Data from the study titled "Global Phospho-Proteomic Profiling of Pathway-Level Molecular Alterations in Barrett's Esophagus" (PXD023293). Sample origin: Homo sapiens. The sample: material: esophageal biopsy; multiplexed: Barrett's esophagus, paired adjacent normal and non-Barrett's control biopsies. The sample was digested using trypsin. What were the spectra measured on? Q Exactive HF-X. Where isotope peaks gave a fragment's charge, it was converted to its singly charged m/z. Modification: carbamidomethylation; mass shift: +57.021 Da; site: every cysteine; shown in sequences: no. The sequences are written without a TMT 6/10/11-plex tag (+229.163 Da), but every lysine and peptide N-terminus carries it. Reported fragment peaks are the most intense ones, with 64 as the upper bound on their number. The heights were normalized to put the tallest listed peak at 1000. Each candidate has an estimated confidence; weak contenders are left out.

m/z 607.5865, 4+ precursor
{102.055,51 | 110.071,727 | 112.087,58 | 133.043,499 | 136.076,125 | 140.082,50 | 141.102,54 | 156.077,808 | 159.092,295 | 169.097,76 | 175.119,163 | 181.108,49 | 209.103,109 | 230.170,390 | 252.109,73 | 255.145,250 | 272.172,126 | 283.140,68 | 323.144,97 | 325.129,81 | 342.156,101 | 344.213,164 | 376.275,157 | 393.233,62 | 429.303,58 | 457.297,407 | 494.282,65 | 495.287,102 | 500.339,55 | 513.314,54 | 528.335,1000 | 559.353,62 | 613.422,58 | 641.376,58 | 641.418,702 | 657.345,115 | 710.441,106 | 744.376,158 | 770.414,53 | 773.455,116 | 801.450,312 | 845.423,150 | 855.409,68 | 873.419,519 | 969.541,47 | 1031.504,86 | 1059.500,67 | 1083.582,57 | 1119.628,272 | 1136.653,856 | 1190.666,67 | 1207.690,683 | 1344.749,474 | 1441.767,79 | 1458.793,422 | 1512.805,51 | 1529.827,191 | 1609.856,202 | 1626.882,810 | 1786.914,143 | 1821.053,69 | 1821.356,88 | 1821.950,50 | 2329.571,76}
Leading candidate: NLALCPANHAPLREQGAIPR (99%)
Molecular formula: C102[13C]4H176N33[15N]O29S; Precursor mass error: +0.1 ppm; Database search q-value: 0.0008; From protein: Catenin beta-1 (CTNNB1, P35222); Position in protein: 516-535; Taxon: Homo sapiens; Precursor neutral mass: 2426.317 Da; Residues the ladder does not order: P11-R13, G16-I18
Peak annotations:
528.335  b(3)
1136.653  y(10)
1626.882  y(15)
110.071  immonium H
641.418  b(4)
1207.690  y(11)
133.043  immonium C(cam)
1344.749  y(12)
1458.793  y(13)
457.297  b(2)
230.170  intact tag
801.450  b(5)
1119.628  y(10)-NH3
255.145  y(2)-NH3
1609.856  y(15)-NH3
1529.827  y(14)
344.213  b(1)
175.119  y(1)
1786.914  y(16)
272.172  y(2)
773.455  a(5)
209.103  internal-HA
323.144  internal-ANH
1441.767  y(13)-NH3
169.097  internal-PA
252.109  internal-NH
283.140  internal-PAN
1190.666  y(11)-NH3
641.376  y(6)
112.087  immonium R-NH3
613.422  a(4)
429.303  a(2)
1083.582  b(8)
500.339  a(3)
141.102  internal-PA-CO
513.314  y(5)
770.414  y(7)
102.055  immonium E
1512.805  y(14)-NH3
181.108  internal-HA-CO
969.541  b(7)